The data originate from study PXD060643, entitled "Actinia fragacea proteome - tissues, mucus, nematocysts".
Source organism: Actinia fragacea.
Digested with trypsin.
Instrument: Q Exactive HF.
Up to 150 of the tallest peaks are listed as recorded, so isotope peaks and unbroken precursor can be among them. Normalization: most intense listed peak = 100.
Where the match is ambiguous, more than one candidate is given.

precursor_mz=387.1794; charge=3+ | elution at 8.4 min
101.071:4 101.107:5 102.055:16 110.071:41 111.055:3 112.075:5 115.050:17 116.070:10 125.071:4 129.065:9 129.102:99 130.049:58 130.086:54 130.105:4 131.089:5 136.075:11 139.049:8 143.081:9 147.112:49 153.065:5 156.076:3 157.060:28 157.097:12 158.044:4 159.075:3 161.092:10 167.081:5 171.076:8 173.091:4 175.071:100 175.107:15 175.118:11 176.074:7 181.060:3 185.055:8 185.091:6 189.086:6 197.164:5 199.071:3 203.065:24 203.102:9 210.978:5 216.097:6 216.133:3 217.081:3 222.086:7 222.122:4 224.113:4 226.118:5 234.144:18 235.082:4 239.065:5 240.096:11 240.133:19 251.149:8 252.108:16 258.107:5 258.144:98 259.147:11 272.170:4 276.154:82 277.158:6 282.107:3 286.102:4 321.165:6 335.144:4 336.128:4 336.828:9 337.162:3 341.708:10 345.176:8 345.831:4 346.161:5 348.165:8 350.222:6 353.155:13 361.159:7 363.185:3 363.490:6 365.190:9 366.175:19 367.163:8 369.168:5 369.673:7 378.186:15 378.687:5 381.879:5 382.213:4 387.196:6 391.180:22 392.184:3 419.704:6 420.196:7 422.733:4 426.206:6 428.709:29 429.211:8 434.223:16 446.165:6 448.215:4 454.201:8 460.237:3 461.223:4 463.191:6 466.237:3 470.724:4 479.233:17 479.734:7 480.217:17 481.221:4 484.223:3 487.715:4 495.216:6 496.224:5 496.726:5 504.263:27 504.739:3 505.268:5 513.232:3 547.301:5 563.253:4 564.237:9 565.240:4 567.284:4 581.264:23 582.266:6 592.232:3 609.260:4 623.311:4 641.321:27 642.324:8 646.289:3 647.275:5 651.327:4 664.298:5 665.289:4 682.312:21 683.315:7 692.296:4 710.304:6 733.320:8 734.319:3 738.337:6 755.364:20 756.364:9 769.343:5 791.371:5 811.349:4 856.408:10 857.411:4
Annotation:
* 147.112 = y1 +K
* 276.154 = y2 +E
* 391.180 = y3 +D
* 504.263 = y4 +L
* 641.321 = y5 +H
* 321.165 = y5 2+
* 755.364 = y6 +N
* 378.186 = y6 2+
* 856.408 = y7 +T
* 428.709 = y7 2+
* 479.233 = y8 2+ +T
* 203.065 = b2 +DS
* 769.343 = b7
* 129.102 = y1-H2O
* 130.086 = y1-NH3
* 258.144 = y2-H2O
* 623.311 = y5-H2O
* 738.337 = y6-NH3
* 369.673 = y6-NH3 2+
* 419.704 = y7-H2O 2+
* 420.196 = y7-NH3 2+
* 470.724 = y8-NH3 2+
* 185.055 = b2-H2O
* 286.102 = b3-H2O
* 175.071 = a2
* 161.092 = int. ST-CO
* 171.076 = int. ST-H2O
* 175.107 = int. TT-CO
* 185.091 = int. TT-H2O
* 189.086 = int. ST
* 203.102 = int. TT
* 216.097 = int. TN
* 224.113 = int. NH-CO
* 251.149 = int. HL
* 252.108 = int. NH
* 335.144 = int. TNH-H2O
* 353.155 = int. TNH
* 365.190 = int. NHL
* 366.175 = int. HLD
* 454.201 = int. TTNH
* 466.237 = int. TNHL
* 480.217 = int. NHLD
* 495.216 = int. HLDE
* 101.107 = immonium K
* 102.055 = immonium E
* 110.071 = immonium H
* 130.105 = y1-H2O 13C
* 131.089 = y1-NH3 13C
* 176.074 = a2 13C
* 259.147 = y2-H2O 13C
* 277.158 = y2 13C
* 378.687 = y6 2+ 13C
* 392.184 = y3 13C
* 429.211 = y7 2+ 13C
* 479.734 = y8 2+ 13C
* 481.221 = int. NHLD 13C
* 505.268 = y4 13C
* 642.324 = y5 13C
* 756.364 = y6 13C
* 857.411 = y7 13C
Putative peptide: DSTTNHLDEK
How sure: 0.99
Modified residues: none
Molecular formula: C46H74N14O21
Monoisotopic mass: 1158.5153 Da
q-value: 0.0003
Protein: LWamide neuropeptides isoform X1 (LOC116296704, A0A6P8I7G4)
Protein positions: 27-36
Measured neutral mass: 1158.516 Da
Residues whose order the peaks leave open: D1-S2